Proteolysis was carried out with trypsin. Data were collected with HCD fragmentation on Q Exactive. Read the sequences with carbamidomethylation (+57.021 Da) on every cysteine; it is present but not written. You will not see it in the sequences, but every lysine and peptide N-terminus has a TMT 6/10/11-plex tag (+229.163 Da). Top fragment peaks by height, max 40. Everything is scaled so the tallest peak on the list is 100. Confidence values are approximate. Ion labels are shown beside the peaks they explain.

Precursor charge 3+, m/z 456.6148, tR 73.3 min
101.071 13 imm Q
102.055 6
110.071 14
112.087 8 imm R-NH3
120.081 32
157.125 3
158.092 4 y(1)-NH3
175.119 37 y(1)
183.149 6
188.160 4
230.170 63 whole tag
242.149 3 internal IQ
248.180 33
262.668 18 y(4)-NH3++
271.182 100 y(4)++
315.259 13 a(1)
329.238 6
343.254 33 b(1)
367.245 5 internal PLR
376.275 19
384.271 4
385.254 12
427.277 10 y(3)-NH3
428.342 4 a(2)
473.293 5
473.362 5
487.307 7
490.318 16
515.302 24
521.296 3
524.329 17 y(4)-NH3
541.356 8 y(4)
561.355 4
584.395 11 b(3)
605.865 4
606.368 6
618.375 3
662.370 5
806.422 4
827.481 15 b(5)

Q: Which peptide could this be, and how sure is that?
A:
  IIQQDPLRR [98%]
Likely co-fragmented peptide: VGEFSGANK, charge 3, m/z 456.26; its peaks: y(1) 376.275, y(2) 490.318, b(3) 515.302, y(3) 561.355, y(4) 618.375, b(4) 662.370, b(6) 806.422